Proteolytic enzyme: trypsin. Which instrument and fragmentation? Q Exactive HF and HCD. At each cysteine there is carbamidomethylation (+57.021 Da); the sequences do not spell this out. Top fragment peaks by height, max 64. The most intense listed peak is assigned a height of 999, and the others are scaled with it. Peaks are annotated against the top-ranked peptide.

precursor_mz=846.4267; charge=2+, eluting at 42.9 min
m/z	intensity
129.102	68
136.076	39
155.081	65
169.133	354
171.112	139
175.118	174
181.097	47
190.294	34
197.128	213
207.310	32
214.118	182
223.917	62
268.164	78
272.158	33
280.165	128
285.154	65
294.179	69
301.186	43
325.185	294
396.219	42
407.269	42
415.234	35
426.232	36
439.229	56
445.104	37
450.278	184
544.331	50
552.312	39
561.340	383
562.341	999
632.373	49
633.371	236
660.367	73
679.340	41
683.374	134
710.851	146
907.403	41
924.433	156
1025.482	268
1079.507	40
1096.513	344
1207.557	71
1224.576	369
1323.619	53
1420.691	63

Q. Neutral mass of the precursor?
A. Applying (m/z − 1.00728) × 2 yields 1690.839 Da.

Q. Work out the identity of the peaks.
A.
175.118,y1 +R
450.278,y3 +FK
679.340,y5 +ND
924.433,y7 +NM
1025.482,y8 +T
1096.513,y9 +A
1224.576,y10 +Q
1323.619,y11 +V
1420.691,y12 +P
710.851,y12^2
171.112,b2 +IG
272.158,b3 +T
907.403,y7-NH3
1207.557,y10-NH3
325.185,internal PVQ
396.219,internal PVQA
426.232,internal TPVQ

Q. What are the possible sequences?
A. IGTPVQATNMNDFKR, probability 99%

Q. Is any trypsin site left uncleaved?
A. 1, after K14.

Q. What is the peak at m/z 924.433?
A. The peak at m/z 924.433 belongs to y7, i.e. the last 7 residues (NMNDFKR), charge 1+.